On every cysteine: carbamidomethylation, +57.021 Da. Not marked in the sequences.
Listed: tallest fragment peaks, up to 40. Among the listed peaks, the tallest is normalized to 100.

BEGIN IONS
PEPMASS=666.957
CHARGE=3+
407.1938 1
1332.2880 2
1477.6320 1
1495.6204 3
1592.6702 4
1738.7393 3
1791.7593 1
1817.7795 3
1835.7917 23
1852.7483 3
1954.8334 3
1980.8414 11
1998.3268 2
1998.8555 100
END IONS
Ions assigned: -
Putative peptide: no reliable match
Measured neutral mass: 1997.849 Da

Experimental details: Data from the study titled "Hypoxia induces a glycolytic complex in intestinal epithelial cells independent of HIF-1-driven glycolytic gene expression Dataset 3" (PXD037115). The origin of the sample is Homo sapiens. Recorded for this sample: strain: Caco-2; material: cells. The digesting enzyme was trypsin. Spectra from Q Exactive. Fragment m/z values are singly charged equivalents where a charge could be assigned, and as recorded otherwise.